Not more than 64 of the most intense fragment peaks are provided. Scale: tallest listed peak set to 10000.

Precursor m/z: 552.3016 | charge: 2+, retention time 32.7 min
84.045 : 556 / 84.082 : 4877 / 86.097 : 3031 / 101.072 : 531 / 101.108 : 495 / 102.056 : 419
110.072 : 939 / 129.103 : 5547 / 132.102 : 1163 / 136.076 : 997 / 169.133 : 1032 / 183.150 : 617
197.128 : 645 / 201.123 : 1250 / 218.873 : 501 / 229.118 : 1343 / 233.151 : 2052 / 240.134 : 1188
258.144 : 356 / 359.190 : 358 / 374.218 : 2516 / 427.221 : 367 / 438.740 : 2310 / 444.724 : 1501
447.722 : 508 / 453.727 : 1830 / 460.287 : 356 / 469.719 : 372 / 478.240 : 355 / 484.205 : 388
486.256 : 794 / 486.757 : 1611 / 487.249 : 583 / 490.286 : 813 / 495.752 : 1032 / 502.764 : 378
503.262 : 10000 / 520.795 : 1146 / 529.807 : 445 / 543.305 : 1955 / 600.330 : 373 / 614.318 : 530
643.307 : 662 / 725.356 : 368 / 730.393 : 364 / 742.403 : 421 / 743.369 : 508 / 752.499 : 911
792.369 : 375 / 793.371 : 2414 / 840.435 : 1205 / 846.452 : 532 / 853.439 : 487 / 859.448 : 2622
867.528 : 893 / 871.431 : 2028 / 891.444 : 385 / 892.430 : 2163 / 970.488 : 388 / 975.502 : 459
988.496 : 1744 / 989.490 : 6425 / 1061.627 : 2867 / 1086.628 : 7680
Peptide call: KEDLQKETI - 99%
Elemental formula: C47H82N12O18; Precursor error: +1.5 ppm; Matched intensity: 25%; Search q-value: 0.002; From protein: GATOR1 complex protein DEPDC5 (DEPDC5, O75140); Residues: 59-67
What each peak is: 84.045 is imm. E-H2O, 84.082 is imm. K-NH3, 86.097 is imm. L/I, 101.072 is imm. Q, 101.108 is a1, 102.056 is imm. E, 132.102 is y1, 233.151 is y2, 240.134 is b2-H2O, 258.144 is b2, 427.221 is b7-H2O²⁺, 478.240 is b8-NH3²⁺, 486.256 is b4, 486.757 is b8²⁺, 490.286 is y4, 543.305 is p-H2O²⁺, 600.330 is y5-H2O, 614.318 is b5, 742.403 is b6, 846.452 is y7, 853.439 is b7-H2O, 975.502 is y8

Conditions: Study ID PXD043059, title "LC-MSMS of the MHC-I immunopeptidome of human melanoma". The sample was taken from Homo sapiens. Experimental condition: extract: MHC class I immunoprecipitated peptides. A protease was not used on the sample before the peptides were measured. Mass spectrometer: orbitrap.